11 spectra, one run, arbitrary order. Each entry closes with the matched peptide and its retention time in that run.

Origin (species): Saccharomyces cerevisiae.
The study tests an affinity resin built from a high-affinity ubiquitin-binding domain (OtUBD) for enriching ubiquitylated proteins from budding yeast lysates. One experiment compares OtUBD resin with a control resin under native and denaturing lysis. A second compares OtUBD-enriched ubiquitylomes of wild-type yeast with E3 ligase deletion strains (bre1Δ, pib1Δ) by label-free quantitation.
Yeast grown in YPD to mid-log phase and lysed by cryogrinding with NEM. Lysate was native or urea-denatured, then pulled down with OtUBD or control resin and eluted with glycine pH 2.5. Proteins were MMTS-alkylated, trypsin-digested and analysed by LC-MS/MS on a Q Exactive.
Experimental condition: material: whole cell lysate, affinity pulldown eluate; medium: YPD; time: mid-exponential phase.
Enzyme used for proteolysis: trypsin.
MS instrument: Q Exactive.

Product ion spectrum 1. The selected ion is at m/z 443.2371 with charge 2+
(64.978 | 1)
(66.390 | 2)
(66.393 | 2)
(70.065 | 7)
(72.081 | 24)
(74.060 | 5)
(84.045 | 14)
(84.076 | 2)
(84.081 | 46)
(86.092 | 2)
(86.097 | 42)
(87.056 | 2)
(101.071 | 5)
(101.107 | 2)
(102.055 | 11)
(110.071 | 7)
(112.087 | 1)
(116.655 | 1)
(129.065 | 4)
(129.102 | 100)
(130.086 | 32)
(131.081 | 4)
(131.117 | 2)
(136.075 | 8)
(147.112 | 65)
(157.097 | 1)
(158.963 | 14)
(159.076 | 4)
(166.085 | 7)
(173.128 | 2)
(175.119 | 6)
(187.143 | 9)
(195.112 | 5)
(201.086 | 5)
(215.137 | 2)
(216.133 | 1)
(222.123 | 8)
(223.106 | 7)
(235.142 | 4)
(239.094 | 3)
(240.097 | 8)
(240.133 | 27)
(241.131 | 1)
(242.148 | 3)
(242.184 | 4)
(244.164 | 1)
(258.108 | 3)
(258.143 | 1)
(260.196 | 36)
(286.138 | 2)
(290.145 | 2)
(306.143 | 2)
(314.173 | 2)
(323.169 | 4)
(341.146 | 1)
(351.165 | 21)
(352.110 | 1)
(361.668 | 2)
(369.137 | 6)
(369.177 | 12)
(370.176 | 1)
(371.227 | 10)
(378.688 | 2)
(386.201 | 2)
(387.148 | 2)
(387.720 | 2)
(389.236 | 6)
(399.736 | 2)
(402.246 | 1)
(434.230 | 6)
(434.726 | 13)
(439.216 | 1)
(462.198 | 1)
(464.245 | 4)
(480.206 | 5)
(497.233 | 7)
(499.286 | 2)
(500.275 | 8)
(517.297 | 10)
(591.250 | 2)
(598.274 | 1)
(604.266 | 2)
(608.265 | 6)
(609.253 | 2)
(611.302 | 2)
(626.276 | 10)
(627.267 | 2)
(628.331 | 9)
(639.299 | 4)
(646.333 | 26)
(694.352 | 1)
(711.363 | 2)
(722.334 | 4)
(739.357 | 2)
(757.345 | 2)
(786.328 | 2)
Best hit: [Gln->pyro-Glu]-QKEQELK
Assignment confidence: 99%
Ions assigned:
a1 84.05
imm K-NH3 84.08
imm L/I 86.10
imm Q 101.07
imm K 101.11
imm E 102.06
y1-H2O 129.10
y1-NH3 130.09
y1 147.11
b2-H2O 222.12
b2-NH3 223.11
internal-EQ-H2O 240.10
b2 240.13
y2-H2O 242.18
internal-EQ 258.11
internal-KE 258.14
y2 260.20
b3-H2O 351.17
b6-NH3++ 361.67
internal-EQE-H2O 369.14
b3 369.18
y3-H2O 371.23
internal-KEQ 386.20
internal-EQE 387.15
y6++ 387.72
y3 389.24
precursor-H2O++ 434.23
precursor-NH3++ 434.73
b4-NH3 480.21
b4 497.23
y4-H2O 499.29
y4 517.30
b5-H2O 608.27
b5-NH3 609.25
b5 626.28
y5-H2O 628.33
y5 646.33
a6 711.36
b6-NH3 722.33
b6 739.36
RT (min): 29.1

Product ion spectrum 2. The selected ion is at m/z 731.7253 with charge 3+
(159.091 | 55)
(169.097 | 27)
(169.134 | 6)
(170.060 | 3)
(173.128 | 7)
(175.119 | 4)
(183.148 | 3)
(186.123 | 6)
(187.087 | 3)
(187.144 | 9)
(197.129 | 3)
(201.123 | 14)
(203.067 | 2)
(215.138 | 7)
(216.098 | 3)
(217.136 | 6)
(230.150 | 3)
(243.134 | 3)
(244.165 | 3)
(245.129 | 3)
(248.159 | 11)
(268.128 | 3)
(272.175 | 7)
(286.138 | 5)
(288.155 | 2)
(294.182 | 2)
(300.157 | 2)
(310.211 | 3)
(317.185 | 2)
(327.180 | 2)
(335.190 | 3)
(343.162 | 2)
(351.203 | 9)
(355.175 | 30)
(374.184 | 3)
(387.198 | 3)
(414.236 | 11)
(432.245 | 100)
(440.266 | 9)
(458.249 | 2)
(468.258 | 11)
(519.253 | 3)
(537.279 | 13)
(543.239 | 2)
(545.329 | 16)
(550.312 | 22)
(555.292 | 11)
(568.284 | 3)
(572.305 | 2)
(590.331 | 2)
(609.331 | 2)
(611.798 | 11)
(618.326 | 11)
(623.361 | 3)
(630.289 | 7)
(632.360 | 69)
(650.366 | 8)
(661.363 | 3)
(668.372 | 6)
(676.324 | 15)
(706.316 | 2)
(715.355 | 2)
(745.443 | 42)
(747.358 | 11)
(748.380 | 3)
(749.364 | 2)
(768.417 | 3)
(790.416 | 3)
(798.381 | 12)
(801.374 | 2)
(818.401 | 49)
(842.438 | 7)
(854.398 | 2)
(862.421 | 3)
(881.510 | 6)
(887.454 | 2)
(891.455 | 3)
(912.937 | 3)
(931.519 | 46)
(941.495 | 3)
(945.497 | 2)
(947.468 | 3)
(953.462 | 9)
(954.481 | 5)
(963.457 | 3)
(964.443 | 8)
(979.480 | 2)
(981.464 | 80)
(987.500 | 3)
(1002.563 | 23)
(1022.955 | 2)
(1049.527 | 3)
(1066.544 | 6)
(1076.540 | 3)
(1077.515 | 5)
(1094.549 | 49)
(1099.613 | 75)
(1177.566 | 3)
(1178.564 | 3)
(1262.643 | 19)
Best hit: KFDQVEAYIPAWLSLPSTK
Assignment confidence: 99%
Ions assigned:
imm W 159.09
internal-PA 169.10
internal-LS-CO 173.13
internal-LS 201.12
y2-H2O 230.15
y2 248.16
internal-PST-H2O 268.13
internal-PST 286.14
internal-VEA 300.16
y3-H2O 317.19
y3 335.19
internal-DQV 343.16
internal-PAW 355.18
b6++ 374.18
y4-H2O 414.24
y4 432.25
internal-IPAW 468.26
b4 519.25
y5 545.33
y10++ 550.31
internal-PAWLS 555.29
a5 590.33
b5 618.33
y6 632.36
internal-PAWLSL 668.37
y7 745.44
b6 747.36
b7-NH3 801.37
b7 818.40
y8 931.52
b8-H2O 963.46
b8-NH3 964.44
b8 981.46
y9 1002.56
b9-H2O 1076.54
b9-NH3 1077.52
b9 1094.55
y10 1099.61
b11 1262.64
RT (min): 158.6

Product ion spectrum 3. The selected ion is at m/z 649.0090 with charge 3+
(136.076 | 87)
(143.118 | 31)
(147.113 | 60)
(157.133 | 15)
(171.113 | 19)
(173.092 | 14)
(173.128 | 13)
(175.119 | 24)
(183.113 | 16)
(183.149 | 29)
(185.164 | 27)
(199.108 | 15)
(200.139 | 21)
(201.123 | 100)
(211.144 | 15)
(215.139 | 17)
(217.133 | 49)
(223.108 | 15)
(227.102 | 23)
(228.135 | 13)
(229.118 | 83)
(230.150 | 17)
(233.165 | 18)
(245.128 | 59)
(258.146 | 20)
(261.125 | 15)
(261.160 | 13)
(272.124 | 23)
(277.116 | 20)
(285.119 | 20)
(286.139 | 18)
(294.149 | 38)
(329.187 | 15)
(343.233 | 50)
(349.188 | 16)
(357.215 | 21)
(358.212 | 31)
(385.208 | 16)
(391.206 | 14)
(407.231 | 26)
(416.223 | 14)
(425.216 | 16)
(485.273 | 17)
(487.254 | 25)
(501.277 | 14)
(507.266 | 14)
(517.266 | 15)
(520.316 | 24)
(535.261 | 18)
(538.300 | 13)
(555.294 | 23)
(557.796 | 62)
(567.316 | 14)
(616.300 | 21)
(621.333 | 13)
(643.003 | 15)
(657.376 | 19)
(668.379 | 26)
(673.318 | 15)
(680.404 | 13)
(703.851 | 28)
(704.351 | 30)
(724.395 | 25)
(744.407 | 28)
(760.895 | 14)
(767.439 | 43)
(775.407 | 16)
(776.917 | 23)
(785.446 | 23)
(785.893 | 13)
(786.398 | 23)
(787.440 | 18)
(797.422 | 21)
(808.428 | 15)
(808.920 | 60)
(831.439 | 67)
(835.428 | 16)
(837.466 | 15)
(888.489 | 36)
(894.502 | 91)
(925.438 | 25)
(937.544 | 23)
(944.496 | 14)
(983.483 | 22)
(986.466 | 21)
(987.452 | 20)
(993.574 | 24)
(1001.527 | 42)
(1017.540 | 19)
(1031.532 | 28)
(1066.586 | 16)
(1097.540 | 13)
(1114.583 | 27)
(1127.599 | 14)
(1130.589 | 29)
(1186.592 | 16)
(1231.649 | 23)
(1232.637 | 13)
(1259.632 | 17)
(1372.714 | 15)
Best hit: EAKPFLEEGISSHLIM[Oxidation]K
Assignment confidence: 99%
Ions assigned:
y1 147.11
a2 173.09
y2-CH4SO 230.15
internal-GIS 258.15
y2 294.15
y3-CH4SO 343.23
internal-PFL 358.21
y3 407.23
y7++ 416.22
internal-ISSH 425.22
internal-PFLE 487.25
y9++ 501.28
y4 520.32
b5-H2O 555.29
b10++ 557.80
internal-PFLEE 616.30
precursor-H2O+++ 643.00
y5 657.38
b6-H2O 668.38
internal-PFLEEG 673.32
y6-CH4SO 680.40
b13-H2O++ 704.35
y6 744.41
b14-H2O++ 760.90
y7-CH4SO 767.44
y14-CH4SO++ 776.92
b7-H2O 797.42
y14++ 808.92
y7 831.44
y9-CH4SO 937.54
b9-H2O 983.48
y10-CH4SO 1066.59
b10-NH3 1097.54
b10 1114.58
y10 1130.59
y11 1259.63
y12 1372.71
RT (min): 106.5

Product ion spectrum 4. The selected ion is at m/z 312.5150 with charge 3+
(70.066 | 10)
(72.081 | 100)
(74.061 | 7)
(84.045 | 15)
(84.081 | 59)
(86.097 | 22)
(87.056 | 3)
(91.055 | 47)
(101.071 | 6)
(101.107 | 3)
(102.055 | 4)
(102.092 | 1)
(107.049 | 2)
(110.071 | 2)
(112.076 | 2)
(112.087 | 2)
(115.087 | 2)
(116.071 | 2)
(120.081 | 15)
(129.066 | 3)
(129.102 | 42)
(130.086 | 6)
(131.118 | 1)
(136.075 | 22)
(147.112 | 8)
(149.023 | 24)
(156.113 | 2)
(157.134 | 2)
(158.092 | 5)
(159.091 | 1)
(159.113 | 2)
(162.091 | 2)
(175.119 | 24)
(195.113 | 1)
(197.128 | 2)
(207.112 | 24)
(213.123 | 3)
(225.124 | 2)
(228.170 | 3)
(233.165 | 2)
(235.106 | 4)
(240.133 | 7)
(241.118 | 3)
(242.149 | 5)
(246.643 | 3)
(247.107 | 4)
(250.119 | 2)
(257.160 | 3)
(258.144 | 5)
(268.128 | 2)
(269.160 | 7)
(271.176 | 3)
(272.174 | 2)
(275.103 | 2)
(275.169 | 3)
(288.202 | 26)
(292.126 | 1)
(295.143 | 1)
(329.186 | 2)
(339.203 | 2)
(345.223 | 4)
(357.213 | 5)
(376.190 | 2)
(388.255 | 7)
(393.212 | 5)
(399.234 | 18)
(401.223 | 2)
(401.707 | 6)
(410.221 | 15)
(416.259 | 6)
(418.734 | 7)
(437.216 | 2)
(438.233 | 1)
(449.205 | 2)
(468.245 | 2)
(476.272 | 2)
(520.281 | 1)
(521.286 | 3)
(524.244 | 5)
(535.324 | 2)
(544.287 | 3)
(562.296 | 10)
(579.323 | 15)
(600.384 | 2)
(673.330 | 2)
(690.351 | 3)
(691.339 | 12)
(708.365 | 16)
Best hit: VKEYQLR
Assignment confidence: 99%
Ions assigned:
imm V 72.08
imm E-H2O 84.05
imm K-NH3 84.08
imm L/I 86.10
imm Q 101.07
imm K 101.11
imm E 102.06
imm R-NH3 112.09
imm Y 136.08
y1-NH3 158.09
y1 175.12
b2 228.17
internal-KE-H2O 240.13
internal-QL 242.15
internal-KE 258.14
y2-NH3 271.18
y2 288.20
internal-YQ 292.13
b3-H2O 339.20
b3 357.21
y3-NH3 399.23
y6-NH3++ 410.22
y3 416.26
y6++ 418.73
y4-NH3 562.30
y4 579.32
y5-H2O 690.35
y5-NH3 691.34
y5 708.37
RT (min): 39.4

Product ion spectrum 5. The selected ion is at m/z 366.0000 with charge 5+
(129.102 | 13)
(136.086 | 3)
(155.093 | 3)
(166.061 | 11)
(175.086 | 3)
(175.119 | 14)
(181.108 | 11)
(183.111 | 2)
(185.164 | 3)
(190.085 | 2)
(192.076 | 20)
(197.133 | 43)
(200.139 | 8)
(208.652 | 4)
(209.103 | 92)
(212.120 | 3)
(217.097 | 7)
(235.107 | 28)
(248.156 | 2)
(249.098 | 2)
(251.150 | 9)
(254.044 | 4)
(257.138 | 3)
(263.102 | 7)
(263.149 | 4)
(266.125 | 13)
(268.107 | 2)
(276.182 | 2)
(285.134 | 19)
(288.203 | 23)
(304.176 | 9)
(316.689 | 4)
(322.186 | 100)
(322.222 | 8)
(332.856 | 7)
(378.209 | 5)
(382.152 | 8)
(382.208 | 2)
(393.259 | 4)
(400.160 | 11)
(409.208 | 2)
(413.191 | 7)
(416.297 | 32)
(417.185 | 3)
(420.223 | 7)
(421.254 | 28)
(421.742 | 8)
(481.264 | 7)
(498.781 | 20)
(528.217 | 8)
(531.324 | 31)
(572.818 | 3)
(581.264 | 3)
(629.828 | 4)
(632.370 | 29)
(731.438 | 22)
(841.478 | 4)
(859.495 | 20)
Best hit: AHLVFDFHQVTDKLR
Assignment confidence: 99%
Ions assigned:
y1 175.12
a2 181.11
y3-NH3++ 200.14
y3++ 208.65
b2 209.10
internal-FD-CO 235.11
internal-HL 251.15
internal-FH-CO 257.14
internal-FD 263.10
internal-HQ 266.13
internal-FH 285.13
y2 288.20
b3-H2O 304.18
y5++ 316.69
b3 322.19
y8+++ 332.86
a4 393.26
internal-DFH 400.16
internal-FHQ 413.19
y3 416.30
y10+++ 420.22
b4 421.25
y7-NH3++ 421.74
y8++ 498.78
internal-DFHQ 528.22
y4 531.32
y10++ 629.83
y5 632.37
y6 731.44
y7 859.50
RT (min): 120.0

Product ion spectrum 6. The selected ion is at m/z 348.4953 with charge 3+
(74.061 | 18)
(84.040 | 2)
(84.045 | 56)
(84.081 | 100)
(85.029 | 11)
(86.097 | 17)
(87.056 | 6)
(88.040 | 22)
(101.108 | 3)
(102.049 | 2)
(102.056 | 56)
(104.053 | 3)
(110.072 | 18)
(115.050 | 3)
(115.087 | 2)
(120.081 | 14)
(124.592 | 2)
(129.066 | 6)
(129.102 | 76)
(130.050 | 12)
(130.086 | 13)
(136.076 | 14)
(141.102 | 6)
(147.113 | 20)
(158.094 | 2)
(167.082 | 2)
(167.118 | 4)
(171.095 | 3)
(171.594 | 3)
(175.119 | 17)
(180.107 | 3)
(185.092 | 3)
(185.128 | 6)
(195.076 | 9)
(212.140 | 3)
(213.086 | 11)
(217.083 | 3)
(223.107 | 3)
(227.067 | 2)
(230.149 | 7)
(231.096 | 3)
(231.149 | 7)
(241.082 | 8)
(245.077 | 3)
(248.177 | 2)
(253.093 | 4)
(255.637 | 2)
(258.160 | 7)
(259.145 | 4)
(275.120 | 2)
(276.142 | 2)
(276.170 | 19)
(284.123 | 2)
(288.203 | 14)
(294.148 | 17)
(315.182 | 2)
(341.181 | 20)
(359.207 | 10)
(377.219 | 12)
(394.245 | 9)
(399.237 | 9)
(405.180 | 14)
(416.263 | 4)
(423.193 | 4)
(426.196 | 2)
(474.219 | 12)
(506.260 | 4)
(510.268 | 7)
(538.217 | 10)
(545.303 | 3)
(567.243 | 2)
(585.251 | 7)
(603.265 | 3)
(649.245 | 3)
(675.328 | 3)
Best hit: KFTEDEM[Oxidation]K
Assignment confidence: 99%
Ions assigned:
y1++ 74.06
imm E-H2O 84.05
imm K-NH3 84.08
imm D 88.04
a1 101.11
imm E 102.06
imm M 104.05
imm F 120.08
y1-H2O 129.10
y1-NH3 130.09
y1 147.11
b3-H2O++ 180.11
y2-CH4SO 230.15
a2 248.18
b2-H2O 258.16
b2-NH3 259.15
b2 276.17
y2 294.15
b3-H2O 359.21
b3 377.22
y3-H2O 405.18
y3 423.19
y4-CH4SO 474.22
b4 506.26
y4 538.22
y5-CH4SO 603.27
y5-H2O 649.25
RT (min): 24.8

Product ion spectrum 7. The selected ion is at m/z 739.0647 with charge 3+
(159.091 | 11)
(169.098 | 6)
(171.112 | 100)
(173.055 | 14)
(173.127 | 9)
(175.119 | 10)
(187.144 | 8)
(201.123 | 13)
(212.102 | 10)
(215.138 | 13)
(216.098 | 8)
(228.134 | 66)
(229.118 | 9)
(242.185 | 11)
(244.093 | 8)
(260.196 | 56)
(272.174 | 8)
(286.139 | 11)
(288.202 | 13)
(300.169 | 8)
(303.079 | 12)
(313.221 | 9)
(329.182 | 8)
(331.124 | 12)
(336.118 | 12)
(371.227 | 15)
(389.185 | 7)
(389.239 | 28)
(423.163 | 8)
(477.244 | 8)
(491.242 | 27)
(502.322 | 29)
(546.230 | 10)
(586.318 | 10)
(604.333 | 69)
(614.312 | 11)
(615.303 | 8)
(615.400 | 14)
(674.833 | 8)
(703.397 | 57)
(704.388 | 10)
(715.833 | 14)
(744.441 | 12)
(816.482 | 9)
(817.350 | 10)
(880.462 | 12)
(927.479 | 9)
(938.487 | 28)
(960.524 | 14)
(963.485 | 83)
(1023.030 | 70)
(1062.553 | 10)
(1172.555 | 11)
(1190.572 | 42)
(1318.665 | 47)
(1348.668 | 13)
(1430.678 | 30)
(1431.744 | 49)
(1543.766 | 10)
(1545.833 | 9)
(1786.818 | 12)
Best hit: AVGLDSQLLKDDSEEILEIK
Assignment confidence: 99%
Ions assigned:
b2 171.11
internal-LD-CO 201.12
internal-SQ 216.10
b3 228.13
internal-LD 229.12
y2-H2O 242.19
y2 260.20
internal-GLD 286.14
internal-SQL 329.18
internal-DSQ 331.12
y3-H2O 371.23
y3 389.24
y4 502.32
y5 615.40
y6 744.44
y15++ 880.46
y8 960.52
y18++ 1023.03
y10-H2O 1172.56
y10 1190.57
y11 1318.67
y12 1431.74
RT (min): 149.9

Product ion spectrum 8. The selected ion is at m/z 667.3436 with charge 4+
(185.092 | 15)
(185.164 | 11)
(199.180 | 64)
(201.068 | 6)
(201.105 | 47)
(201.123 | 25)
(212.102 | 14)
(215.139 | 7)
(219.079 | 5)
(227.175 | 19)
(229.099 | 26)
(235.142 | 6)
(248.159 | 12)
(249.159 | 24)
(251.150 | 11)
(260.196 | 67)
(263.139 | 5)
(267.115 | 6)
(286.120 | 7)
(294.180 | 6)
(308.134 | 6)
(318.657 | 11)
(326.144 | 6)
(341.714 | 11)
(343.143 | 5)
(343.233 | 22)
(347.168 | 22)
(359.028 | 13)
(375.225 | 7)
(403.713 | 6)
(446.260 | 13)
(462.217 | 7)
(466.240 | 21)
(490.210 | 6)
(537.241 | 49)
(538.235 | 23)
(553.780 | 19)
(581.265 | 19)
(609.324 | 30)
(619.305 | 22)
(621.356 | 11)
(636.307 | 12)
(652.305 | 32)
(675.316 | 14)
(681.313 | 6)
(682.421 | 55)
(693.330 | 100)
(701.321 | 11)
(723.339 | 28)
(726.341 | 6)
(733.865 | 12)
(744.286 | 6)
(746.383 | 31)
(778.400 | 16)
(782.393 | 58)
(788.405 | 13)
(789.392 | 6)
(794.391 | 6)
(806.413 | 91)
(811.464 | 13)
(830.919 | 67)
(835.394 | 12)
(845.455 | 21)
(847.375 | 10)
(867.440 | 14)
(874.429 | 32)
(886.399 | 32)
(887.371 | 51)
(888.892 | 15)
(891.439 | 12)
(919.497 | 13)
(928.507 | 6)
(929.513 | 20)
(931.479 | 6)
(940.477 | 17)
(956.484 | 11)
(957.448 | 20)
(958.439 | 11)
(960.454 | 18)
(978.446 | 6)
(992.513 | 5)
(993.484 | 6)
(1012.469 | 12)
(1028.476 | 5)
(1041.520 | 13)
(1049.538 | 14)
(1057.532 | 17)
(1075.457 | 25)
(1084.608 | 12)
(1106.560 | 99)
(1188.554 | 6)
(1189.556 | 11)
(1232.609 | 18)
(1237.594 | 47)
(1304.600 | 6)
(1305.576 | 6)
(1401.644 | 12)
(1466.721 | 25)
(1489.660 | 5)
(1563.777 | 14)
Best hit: HSTPNVGLISPPPHHDIYSIEDLK
Assignment confidence: 99%
Ions assigned:
b4++ 212.10
y2 260.20
b3-H2O 308.13
b6++ 318.66
b3 326.14
b7++ 347.17
y3 375.23
b8++ 403.71
b5 537.24
b6 636.31
b7-H2O 675.32
internal-PPPHHD 681.31
b7 693.33
y12++ 733.87
y13++ 782.39
b8-H2O 788.41
b8-NH3 789.39
b8 806.41
y14++ 830.92
y7 867.44
y15++ 874.43
b9 919.50
y10 1232.61
y12 1466.72
y13 1563.78
RT (min): 113.0

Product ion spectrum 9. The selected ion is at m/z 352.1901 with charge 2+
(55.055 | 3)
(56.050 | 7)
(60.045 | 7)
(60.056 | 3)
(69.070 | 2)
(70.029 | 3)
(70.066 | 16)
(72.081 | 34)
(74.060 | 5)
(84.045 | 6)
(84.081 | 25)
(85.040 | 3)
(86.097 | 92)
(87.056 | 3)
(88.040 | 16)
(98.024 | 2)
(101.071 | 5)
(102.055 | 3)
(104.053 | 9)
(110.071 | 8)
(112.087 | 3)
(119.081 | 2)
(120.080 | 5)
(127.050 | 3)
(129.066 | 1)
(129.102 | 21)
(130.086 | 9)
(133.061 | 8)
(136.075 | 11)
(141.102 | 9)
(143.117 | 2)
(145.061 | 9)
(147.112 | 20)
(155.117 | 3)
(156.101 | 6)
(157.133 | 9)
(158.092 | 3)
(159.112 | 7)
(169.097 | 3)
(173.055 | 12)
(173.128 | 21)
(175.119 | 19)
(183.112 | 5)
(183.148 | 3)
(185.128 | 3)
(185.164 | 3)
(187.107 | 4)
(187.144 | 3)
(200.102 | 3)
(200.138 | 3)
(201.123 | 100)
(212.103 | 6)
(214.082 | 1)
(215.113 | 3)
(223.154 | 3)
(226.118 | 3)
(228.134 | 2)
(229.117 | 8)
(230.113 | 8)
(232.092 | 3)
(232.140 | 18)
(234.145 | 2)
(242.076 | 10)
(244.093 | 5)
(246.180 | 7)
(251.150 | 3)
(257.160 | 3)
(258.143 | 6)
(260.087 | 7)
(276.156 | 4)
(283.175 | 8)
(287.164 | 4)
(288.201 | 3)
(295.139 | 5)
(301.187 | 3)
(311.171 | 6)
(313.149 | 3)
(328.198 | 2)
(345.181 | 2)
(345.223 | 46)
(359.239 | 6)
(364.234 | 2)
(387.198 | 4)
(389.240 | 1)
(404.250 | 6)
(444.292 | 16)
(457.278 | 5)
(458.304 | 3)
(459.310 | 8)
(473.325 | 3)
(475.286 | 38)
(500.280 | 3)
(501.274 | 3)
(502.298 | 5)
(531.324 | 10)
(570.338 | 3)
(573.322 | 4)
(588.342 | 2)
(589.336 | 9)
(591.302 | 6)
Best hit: DGSVLGR
Assignment confidence: 99%
Ions assigned:
imm S 60.05
imm V 72.08
imm L/I 86.10
a1 88.04
imm R-NH3 112.09
a2 145.06
y1-NH3 158.09
b2 173.06
y1 175.12
y2-NH3 215.11
a3 232.09
y2 232.14
b3-H2O 242.08
y5-H2O++ 257.16
b3 260.09
y3-NH3 328.20
y3 345.22
y4 444.29
y5 531.32
y6-H2O 570.34
y6 588.34
RT (min): 37.9

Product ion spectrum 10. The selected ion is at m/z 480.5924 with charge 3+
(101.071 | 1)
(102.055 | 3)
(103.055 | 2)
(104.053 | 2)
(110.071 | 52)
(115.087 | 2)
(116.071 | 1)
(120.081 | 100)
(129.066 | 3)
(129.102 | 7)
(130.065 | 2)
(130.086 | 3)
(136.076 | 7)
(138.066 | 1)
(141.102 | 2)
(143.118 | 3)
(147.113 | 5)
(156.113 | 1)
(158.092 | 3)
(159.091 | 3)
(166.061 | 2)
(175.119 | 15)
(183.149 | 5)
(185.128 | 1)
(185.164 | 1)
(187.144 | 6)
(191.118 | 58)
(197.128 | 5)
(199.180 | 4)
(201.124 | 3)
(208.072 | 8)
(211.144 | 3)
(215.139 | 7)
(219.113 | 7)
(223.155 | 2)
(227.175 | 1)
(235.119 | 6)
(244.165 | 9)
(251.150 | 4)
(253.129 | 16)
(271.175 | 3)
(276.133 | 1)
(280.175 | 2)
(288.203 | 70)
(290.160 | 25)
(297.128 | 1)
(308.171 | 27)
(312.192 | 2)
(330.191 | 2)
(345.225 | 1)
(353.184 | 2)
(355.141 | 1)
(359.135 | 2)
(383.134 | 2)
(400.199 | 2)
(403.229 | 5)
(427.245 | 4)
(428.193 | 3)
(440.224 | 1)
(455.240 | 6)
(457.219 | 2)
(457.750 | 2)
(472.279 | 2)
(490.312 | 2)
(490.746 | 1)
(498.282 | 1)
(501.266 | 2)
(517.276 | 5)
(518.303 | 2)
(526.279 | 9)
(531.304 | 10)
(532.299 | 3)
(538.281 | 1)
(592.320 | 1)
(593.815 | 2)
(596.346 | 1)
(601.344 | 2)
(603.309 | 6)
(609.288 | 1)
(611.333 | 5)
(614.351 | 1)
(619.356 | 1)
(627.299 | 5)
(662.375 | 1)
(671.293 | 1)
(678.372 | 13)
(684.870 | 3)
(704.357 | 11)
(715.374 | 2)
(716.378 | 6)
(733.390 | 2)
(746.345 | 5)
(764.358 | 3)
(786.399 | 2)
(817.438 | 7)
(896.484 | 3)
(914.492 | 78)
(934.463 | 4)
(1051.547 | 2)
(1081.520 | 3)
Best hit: AFGIHPLTAEDIR
Assignment confidence: 99%
Ions assigned:
imm E 102.06
imm H 110.07
imm F 120.08
y1-NH3 158.09
y1 175.12
internal-PL-CO 183.15
internal-LT-CO 187.14
a2 191.12
internal-LT-H2O 197.13
internal-PL 211.14
internal-LT 215.14
b2 219.11
internal-IH-CO 223.16
internal-HP 235.12
internal-IH 251.15
y2-NH3 271.18
b3 276.13
y2 288.20
internal-GIH 308.17
internal-PLT 312.19
y3 403.23
internal-FGIH 455.24
y8++ 457.75
a5 498.28
y9-H2O++ 517.28
b5 526.28
y5 603.31
y11++ 611.33
internal-PLTAED 627.30
y12++ 684.87
y6 704.36
y7 817.44
y8-H2O 896.48
y8 914.49
y9 1051.55
RT (min): 106.6

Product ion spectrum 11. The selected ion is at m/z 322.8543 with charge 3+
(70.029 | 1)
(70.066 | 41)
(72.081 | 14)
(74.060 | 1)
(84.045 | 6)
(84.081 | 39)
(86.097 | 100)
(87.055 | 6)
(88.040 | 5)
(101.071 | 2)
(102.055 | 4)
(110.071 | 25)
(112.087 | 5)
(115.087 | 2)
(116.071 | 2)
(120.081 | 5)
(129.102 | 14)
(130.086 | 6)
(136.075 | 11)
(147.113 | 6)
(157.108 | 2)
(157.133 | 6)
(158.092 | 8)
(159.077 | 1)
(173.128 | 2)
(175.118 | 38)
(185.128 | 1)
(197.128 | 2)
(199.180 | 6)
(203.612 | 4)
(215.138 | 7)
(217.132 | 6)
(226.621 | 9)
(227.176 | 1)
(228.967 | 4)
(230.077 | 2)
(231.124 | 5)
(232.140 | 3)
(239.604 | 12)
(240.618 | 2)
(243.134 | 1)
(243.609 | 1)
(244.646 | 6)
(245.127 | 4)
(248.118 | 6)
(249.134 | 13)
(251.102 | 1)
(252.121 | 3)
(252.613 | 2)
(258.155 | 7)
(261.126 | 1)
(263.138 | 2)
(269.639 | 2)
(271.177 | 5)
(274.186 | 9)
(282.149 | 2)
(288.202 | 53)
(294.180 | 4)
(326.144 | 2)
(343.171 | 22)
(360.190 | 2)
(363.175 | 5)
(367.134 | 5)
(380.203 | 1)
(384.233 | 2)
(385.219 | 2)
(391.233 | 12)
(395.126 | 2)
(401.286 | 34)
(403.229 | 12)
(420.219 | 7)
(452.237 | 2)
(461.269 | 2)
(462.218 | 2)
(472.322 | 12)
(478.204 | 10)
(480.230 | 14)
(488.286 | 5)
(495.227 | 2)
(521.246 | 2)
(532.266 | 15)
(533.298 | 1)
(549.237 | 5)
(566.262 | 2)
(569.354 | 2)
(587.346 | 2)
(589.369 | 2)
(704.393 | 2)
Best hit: KHNDALLR
Assignment confidence: 99%
Ions assigned:
imm K-NH3 84.08
imm L/I 86.10
imm N 87.06
imm D 88.04
imm H 110.07
imm R-NH3 112.09
y1-H2O 157.11
internal-AL-CO 157.13
y1-NH3 158.09
y1 175.12
internal-AL 185.13
internal-LL-CO 199.18
internal-LL 227.18
internal-ND 230.08
b4-NH3++ 239.60
b4++ 248.12
b2-NH3 249.13
y2-NH3 271.18
y2 288.20
y5++ 294.18
b3-NH3 363.18
internal-HND 367.13
b3 380.20
y3 401.29
y4 472.32
b4-NH3 478.20
b4 495.23
b5-NH3 549.24
b5 566.26
y5 587.35
Likely also present: RADHPPFK (3+), giving y1 147.11, b3 343.17, y3 391.23, b4 480.23, y4 488.29
RT (min): 29.5